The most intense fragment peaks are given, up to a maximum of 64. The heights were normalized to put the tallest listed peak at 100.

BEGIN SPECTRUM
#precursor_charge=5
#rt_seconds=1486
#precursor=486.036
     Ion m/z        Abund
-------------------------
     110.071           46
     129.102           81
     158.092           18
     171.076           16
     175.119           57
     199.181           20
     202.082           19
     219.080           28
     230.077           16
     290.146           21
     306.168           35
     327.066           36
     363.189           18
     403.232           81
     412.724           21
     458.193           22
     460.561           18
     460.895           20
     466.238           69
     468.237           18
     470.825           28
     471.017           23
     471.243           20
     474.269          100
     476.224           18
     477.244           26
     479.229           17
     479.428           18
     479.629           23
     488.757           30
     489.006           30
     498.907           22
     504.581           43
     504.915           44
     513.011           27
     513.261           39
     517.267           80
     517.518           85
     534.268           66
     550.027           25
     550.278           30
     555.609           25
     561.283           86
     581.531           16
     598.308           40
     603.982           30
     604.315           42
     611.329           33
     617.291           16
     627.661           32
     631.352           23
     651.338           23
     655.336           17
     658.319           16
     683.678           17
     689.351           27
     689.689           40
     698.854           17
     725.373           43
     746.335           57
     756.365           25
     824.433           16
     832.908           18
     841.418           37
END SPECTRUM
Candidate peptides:
* NDMNAAKGLDSNKNEVNHAIDR: 99%
Modified residues: none | Calculated mass: 2425.1404 Da | Cleavages seen: 19 of 21 | Source protein: Leucine-rich repeat-containing protein 1 (LRRC1, Q9BTT6) | Taxon: Homo sapiens
Peak annotations:
110.071: H immonium
158.092: y1-NH3
175.119: y1
202.082: a2
230.077: b2
290.146: y2
306.168: y5²⁺
363.189: y6²⁺
403.232: y3
412.724: y7²⁺
466.238: y12³⁺
468.237: y8-H2O²⁺
474.269: y4
477.244: y8²⁺
504.581: y13³⁺
504.915: y13³⁺ M+1
534.268: y9²⁺
561.283: y15³⁺
598.308: y10²⁺
603.982: y16³⁺
604.315: y16³⁺ M+1
611.329: y5
627.661: y17³⁺
651.338: y18³⁺
655.336: y11²⁺
689.351: y19³⁺
689.689: y19³⁺ M+1
698.854: y12²⁺
725.373: y6
756.365: y13²⁺
824.433: y7
832.908: y15-NH3²⁺
841.418: y15²⁺

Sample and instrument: The biological source of the sample is Homo sapiens. Conditions of this sample: strain: HAP1; material: cells; genotype: ADO knockout, transfected with JUNB-FLAG plasmid; health: chronic myelogenous leukemia derived cell line; treatment: non-targeting control siRNA; dose: 25 nM siRNA; medium: IMDM; extract: JUNB-FLAG immunoprecipitation (Flag-Trap), Arg-C digest. Acquired on Orbitrap Eclipse with HCD.